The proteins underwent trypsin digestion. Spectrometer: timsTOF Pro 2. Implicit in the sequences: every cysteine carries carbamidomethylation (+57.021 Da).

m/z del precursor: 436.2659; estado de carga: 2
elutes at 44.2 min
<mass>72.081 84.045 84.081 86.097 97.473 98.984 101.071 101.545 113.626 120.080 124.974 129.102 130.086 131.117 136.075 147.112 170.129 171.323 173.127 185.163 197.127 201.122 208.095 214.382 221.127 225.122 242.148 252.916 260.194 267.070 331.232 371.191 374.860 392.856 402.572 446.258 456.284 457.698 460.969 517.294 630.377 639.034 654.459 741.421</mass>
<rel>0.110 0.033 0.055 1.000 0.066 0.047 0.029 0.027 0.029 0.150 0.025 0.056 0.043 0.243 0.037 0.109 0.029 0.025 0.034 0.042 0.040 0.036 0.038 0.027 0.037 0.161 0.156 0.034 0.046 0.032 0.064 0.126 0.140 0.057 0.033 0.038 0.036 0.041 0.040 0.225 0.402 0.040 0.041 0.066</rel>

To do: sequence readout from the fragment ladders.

From precursor m/z 436.2659 and charge 2+, the neutral mass comes to 870.517 Da.

y ladder (C-terminus first), start = water + proton (19.018):
y1 147.112: +128.094 = K
y2 260.194: +113.082 = L/I
y3 331.232: +71.038 = A
y4 446.258: +115.026 = D
y5 517.294: +71.036 = A
y6 630.377: +113.083 = L/I
End of the y ladder to MH+: 241.15 = a gap consistent with L/I + Q

Reading, N- to C-terminus: [241.15 Da]LADALK (unresolved stretches are given as masses). Each L may be isoleucine.

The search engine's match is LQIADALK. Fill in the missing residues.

241.15: LQ, 241.143 by calculation
The peptide's calculated mass is 870.517 Da.

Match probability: 0.99
Matched peaks: 84.05: imm Q-NH3, 84.08: imm K-NH3, 86.10: imm L/I, 101.07: imm Q, 129.10: y1-H2O, 130.09: y1-NH3, 147.11: y1, 225.12: b2-NH3, 242.15: b2, 260.19: y2, 331.23: y3, 371.19: internal IADA, 446.26: y4, 517.29: y5, 630.38: y6